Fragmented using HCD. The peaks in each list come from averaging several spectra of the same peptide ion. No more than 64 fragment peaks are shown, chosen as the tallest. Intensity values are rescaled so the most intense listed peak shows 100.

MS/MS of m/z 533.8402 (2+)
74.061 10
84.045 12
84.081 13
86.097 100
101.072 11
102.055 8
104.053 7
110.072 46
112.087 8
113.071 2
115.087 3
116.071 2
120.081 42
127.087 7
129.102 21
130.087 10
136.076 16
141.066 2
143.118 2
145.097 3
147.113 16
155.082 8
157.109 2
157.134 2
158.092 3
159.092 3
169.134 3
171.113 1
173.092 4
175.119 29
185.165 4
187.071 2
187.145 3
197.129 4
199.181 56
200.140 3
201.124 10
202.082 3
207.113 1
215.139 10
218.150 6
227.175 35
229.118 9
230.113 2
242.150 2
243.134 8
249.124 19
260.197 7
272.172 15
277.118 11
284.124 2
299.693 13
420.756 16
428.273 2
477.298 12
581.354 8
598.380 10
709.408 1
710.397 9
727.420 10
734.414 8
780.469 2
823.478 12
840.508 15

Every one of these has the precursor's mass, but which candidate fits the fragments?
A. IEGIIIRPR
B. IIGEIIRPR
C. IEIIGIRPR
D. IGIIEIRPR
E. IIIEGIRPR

E = IIIEGIRPR.

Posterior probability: 0.99
Fragment assignments:
imm(E-H2O)	84.045
imm(L/I)	86.097
imm(E)	102.055
imm(R-NH3)	112.087
GI-CO internal	143.118
y1-H2O	157.109
y1-NH3	158.092
GI internal	171.113
y1	175.119
EG internal	187.071
a2	199.181
IE-CO internal	215.139
b2	227.175
IE internal	243.134
y2	272.172
y5^2+	299.693
y7^2+	420.756
y3	428.273
y8^2+	477.298
y5-NH3	581.354
y5	598.380
y6-H2O	709.408
y6-NH3	710.397
y6	727.420
y7-NH3	823.478
y7	840.508